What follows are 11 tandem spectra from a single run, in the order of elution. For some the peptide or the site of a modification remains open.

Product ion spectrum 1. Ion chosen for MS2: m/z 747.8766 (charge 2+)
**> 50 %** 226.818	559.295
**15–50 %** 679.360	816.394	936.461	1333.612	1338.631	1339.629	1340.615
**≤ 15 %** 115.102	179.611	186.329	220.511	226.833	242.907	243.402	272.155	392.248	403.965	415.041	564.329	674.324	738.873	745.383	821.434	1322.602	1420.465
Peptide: [TMTpro]-SATDAAN[Deamidated]AAQNR
Conf.: 85%
Mods: a TMTpro tag on the N-terminus and deamidation on N7
Molecular formula: C53[13C]7H100N18[15N]2O24
Error: -0.6 ppm
Assignments: y5 = 559.295; y6 = 674.324; y8 = 816.394; b1 = 392.248; b3 = 564.329; b4 = 679.360; b6 = 821.434; b7 = 936.461; p-H2O 2+ = 738.873

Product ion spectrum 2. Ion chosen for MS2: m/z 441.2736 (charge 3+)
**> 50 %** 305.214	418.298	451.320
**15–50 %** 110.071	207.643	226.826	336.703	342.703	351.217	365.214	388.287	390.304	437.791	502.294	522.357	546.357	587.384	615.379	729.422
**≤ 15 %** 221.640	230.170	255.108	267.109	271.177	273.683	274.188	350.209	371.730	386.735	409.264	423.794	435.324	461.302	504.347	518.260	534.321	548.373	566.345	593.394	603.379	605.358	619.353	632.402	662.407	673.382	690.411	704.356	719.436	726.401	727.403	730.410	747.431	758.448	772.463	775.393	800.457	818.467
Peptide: unknown

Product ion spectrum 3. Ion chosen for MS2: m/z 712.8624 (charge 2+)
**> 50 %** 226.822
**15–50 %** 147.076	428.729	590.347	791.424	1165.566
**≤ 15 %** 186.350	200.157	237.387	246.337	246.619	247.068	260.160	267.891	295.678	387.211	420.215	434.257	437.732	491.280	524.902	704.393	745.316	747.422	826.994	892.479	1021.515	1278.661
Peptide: [TMTpro]-EGVNSTESGLQ
Conf.: 99%
Mods: a TMTpro tag on the N-terminus
Molecular formula: C52[13C]7H98N14[15N]2O24
Error: -0.9 ppm
Assignments: y1 = 147.076; y2 = 260.160; b1 = 434.257; b2 = 491.280; b3 = 590.347; b4 = 704.393; b5 = 791.424; b6 = 892.479; b7 = 1021.515; b9 = 1165.566; b10 = 1278.661

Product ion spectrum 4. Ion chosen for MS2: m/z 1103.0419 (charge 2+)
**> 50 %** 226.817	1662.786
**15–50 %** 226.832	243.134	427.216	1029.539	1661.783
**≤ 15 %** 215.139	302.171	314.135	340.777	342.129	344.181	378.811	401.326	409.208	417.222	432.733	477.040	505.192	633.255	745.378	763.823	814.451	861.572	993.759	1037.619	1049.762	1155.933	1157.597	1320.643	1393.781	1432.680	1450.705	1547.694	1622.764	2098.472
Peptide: LETTVPDEYQGSAVGQINQR
Conf.: 90%
Mods: none
Molecular formula: C93H149N27O35
Error: -0.8 ppm
Species: Bdellovibrio bacteriovorus
Assignments: y3 = 417.222; y7 = 814.451; y10 = 1029.539; y11 = 1157.597; y15 = 1661.783; b2 = 243.134; b3 = 344.181; y13-NH3 = 1432.680; b4-H2O = 427.216; a2 = 215.139; internal TTV = 302.171; internal PDE = 342.129; internal PDEY = 505.192

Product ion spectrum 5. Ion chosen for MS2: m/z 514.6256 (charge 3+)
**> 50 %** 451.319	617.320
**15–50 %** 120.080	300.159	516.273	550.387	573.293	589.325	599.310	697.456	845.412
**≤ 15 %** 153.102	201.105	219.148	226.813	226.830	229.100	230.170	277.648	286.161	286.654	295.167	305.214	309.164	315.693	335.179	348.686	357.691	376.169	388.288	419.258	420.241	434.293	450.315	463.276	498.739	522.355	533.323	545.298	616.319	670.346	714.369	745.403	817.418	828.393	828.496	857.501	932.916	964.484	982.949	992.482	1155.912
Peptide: [TMTpro]-D[Dehydrated]NTPMFVK[TMTpro]
Conf.: 35%
Lower-ranked matches: [TMTpro]-DNT[Dehydrated]PMFVK[TMTpro] [15%]
The fragments leave the site open.
Assignments, taking the likeliest candidate: y1 = 451.319; y2 = 550.387; y3 = 697.456; y4 = 828.496; y5 2+ = 463.276; b2 = 516.273; b3 = 617.320; b4 = 714.369; b5 = 845.412; b6 = 992.482; y1-NH3 = 434.293; b3-H2O = 599.310; b5-NH3 = 828.393; a3 = 589.325; a5 = 817.418; a6 = 964.484; internal PM-CO = 201.105; internal PM = 229.100; internal PMF = 376.169; imm F = 120.080; cleaved tag = 305.214

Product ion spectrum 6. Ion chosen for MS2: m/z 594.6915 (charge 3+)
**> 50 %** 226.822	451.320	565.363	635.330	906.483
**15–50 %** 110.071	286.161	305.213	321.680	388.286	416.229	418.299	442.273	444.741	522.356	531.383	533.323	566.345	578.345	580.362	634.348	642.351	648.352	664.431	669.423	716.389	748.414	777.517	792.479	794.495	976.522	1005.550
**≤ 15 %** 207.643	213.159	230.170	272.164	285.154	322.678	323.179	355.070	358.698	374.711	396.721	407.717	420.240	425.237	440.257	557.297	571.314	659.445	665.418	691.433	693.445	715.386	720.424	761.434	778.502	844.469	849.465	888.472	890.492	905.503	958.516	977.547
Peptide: [TMTpro]-N[Deamidated]TNITGVIVNK[TMTpro]
Conf.: 98%
Mods: a TMTpro tag on the N-terminus, deamidation on N1 and a TMTpro tag on K11
Molecular formula: C66[13C]14H138N16[15N]4O24
Error: -1.0 ppm
Assignments: y1 = 451.320; y2 = 565.363; y3 = 664.431; y4 = 777.517; b1 = 420.240; b3 = 635.330; b4 = 748.414; b5 = 849.465; b6 = 906.483; b7 = 1005.550; b6-H2O = 888.472; a4 = 720.424; cleaved tag = 305.213

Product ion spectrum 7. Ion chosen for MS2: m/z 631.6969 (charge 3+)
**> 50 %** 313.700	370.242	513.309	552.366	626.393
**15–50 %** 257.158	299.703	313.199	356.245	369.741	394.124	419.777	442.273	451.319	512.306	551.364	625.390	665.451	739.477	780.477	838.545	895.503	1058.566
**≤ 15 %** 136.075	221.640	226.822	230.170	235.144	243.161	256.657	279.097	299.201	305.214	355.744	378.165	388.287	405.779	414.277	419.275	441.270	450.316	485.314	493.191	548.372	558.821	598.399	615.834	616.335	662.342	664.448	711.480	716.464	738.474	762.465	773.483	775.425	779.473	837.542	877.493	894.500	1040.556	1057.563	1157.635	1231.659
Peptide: [TMTpro]-ANN[Deamidated]GLMTLGPAPK[TMTpro]
Conf.: 45%
Lower-ranked matches: [TMTpro]-AN[Deamidated]NGLMTLGPAPK[TMTpro] [5%]
The fragments leave the site open.
Assignments, taking the likeliest candidate: y1 = 451.319; y2 = 548.372; y4 = 716.464; y5 = 773.483; b4 = 662.342; b5 = 775.425; cleaved tag = 305.214

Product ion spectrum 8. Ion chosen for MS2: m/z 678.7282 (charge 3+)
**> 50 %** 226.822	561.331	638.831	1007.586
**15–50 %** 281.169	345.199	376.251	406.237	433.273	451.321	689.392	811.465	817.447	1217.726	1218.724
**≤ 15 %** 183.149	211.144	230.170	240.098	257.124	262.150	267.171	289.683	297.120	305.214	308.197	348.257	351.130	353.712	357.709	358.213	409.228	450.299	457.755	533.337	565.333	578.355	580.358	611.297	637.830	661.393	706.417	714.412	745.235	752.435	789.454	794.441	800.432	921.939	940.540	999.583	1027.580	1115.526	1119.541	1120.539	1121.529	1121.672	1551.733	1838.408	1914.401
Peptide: [TMTpro]-AGQQQPLPVPPLLESR
Conf.: 99%
Mods: a TMTpro tag on the N-terminus
Molecular formula: C85[13C]7H153N23[15N]2O26
Error: +1.6 ppm
Assignments: y2 = 262.150; y6 = 714.412; y6 2+ = 357.709; y7 = 811.465; y7 2+ = 406.237; y9 = 1007.586; y11 = 1217.726; b1 = 376.251; b2 = 433.273; b3 = 561.331; b4 = 689.392; b5 = 817.447; b7 = 1027.580; y7-NH3 = 794.441; a1 = 348.257; a3 = 533.337; a4 = 661.393; a5 = 789.454; a7 = 999.583; internal PL-CO = 183.149; internal PL = 211.144; internal QQ = 257.124; internal PLP = 308.197; cleaved tag = 305.214; y11 M+1 = 1218.724

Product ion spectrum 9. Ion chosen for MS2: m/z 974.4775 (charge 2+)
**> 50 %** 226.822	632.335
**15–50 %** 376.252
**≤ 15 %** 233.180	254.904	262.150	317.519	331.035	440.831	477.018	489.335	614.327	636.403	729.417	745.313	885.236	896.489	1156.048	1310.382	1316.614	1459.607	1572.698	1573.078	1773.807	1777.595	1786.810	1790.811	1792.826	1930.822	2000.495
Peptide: [TMTpro]-ALFMEMSSN[Deamidated]GIAESR
Conf.: 99%
Mods: a TMTpro tag on the N-terminus and deamidation on N9
Molecular formula: C76[13C]7H135N19[15N]2O28S2
Error: +0.1 ppm
Species: Bdellovibrio bacteriovorus
Assignments: y2 = 262.150; y6 = 632.335; y13 = 1459.607; y14 = 1572.698; b1 = 376.252; b2 = 489.335; b3 = 636.403; b5 = 896.489; b9 = 1316.614; y6-H2O = 614.327

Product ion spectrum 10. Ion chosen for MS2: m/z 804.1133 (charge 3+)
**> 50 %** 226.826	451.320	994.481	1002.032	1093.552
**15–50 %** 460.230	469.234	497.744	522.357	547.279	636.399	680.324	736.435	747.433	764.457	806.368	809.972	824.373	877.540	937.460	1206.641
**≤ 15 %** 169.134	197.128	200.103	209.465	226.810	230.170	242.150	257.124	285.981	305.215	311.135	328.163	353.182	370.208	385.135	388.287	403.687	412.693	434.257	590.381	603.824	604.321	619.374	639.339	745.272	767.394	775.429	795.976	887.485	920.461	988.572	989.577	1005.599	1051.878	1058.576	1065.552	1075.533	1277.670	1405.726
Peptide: [TMTpro]-EMN[Deamidated]GSLGVLAQQLQNAK[TMTpro]
Conf.: 98%
Mods: a TMTpro tag on the N-terminus, deamidation on N3 and a TMTpro tag on K17
Molecular formula: C91[13C]14H178N24[15N]4O33S
Error: -0.1 ppm
Assignments: y1 = 451.320; y2 = 522.357; y3 = 636.399; y4 = 764.457; y5 = 877.540; y6 = 1005.599; b1 = 434.257; b3 = 680.324; b5 = 824.373; b6 = 937.460; b7 = 994.481; b8 = 1093.552; b9 = 1206.641; b10 = 1277.670; b11 = 1405.726; y3-NH3 = 619.374; y4-NH3 = 747.433; y6-NH3 = 988.572; b5-H2O = 806.368; b8-H2O = 1075.533; a8 = 1065.552; internal AQ = 200.103; internal QL = 242.150; internal QQ = 257.124; internal AQQ = 328.163; internal QQL = 370.208; cleaved tag = 305.215; y6-NH3 M+1 = 989.577

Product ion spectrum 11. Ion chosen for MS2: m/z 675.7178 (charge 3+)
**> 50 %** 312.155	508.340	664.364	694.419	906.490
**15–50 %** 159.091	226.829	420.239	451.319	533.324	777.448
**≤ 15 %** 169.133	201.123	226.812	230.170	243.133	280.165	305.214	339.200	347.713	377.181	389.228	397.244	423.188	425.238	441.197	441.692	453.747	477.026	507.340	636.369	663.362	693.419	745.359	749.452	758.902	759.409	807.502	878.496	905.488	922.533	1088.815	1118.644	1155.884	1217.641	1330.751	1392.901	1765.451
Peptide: [TMTpro]-DIMIEPVDIWGK[TMTpro] at M+1
Conf.: 99%
Mods: a TMTpro tag on the N-terminus and a TMTpro tag on K12
Molecular formula: C81[13C]14H152N16[15N]4O25S
Species: Bdellovibrio bacteriovorus
Assignments: y1 = 451.319; y2 = 508.340; y3 = 694.419; y3 2+ = 347.713; y4 = 807.502; y5 = 922.533; y7 = 1118.644; b1 = 420.239; b2 = 533.324; b3 = 664.364; b4 = 777.448; b5 = 906.490; b8 = 1217.641; y3-NH3 2+ = 339.200; a3 = 636.369; a4 = 749.452; a5 = 878.496; internal IE = 243.133; internal PVD = 312.155; internal PVDI = 425.238; internal EPVD = 441.197; imm W = 159.091; cleaved tag = 305.214

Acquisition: The peptides come from proteins digested with trypsin. Recorded on Orbitrap Fusion Lumos.